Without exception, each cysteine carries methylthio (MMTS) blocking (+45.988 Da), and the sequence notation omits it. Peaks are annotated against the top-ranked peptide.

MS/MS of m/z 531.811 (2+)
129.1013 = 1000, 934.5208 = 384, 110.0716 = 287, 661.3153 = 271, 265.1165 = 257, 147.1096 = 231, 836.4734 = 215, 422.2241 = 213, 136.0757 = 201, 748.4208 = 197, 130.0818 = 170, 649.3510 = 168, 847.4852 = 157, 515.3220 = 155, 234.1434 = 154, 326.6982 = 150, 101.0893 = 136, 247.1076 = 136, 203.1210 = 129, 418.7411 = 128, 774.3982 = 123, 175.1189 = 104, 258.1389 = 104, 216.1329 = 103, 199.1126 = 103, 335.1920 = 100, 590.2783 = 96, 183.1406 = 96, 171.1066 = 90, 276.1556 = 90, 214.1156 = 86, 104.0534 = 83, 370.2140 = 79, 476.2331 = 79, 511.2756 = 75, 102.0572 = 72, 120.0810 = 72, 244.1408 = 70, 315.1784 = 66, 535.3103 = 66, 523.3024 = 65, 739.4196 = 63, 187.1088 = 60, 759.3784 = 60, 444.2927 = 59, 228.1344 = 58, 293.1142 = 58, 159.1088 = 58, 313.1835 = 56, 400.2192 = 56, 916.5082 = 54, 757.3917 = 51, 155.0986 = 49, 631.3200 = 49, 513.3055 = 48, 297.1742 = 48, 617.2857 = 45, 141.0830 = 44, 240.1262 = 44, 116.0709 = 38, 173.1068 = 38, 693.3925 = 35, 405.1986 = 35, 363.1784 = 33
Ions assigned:
  234.1434 y2 +SK
  335.1920 y3 +T
  422.2241 y4 +S
  535.3103 y5 +I
  649.3510 y6 +N
  748.4208 y7 +V
  847.4852 y8 +V
  934.5208 y9 +S
  216.1329 b2 +KS
  916.5082 b9
  129.1013 y1-18
  405.1986 y4-17
  523.3024 precursor-17^2
  400.2192 int SVVN
Best match: KSVVNISTSK 99%
Modified residues: none; Monoisotopic mass: 1061.6081 Da; Explained intensity: 36%; Backbone bonds with an ion: 9 of 9; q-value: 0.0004; Order not shown by the fragments: none

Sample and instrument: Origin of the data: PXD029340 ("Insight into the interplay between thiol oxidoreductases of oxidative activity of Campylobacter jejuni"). Species of origin: Campylobacter jejuni subsp. jejuni 81116. Peptides were produced with trypsin as the protease. The experiment used Q Exactive as its mass spectrometer.